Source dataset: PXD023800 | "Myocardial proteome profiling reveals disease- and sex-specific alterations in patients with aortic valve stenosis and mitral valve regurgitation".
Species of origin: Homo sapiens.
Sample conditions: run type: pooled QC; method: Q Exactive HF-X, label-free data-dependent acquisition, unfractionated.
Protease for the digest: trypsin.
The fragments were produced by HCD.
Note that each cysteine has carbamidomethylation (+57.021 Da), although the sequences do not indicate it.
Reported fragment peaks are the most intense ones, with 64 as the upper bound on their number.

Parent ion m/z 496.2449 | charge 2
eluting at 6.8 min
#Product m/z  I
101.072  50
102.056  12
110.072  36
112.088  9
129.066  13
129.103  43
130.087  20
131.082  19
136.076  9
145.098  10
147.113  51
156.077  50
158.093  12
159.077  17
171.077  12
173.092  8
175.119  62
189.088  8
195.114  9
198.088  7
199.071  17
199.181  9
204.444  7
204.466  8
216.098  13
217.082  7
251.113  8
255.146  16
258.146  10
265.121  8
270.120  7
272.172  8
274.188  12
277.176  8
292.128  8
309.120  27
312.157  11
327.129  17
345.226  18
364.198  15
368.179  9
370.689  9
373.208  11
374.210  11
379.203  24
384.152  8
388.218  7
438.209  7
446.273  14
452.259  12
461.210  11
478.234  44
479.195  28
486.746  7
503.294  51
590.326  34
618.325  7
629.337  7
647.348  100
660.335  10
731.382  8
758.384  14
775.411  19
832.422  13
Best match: ESQGSGTAVR, probability 99%
Elemental formula: C38H66N14O17; Precursor error: +2.2 ppm; Cleavages seen: 8 of 9; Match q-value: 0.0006; Protein: A-kinase anchor protein SPHKAP (SPHKAP, Q2M3C7); Protein's organism: Homo sapiens; Neutral mass: 990.475 Da; Order taken from the database: E1-S2
Marked peaks: y7+ 647.35, y1+ 175.12, y5+ 503.29, Q immonium 101.07, y6+ 590.33, y8-H2O++ 379.20, y8+ 775.41, y3+ 345.23, b3-H2O+ 327.13, b2-H2O+ 199.07, y8-NH3+ 758.38, y4+ 446.27, y2+ 274.19, a1+ 102.06, y1-NH3+ 158.09, R-NH3 immonium 112.09, a2+ 189.09, b4-H2O+ 384.15, b2+ 217.08, y7-H2O+ 629.34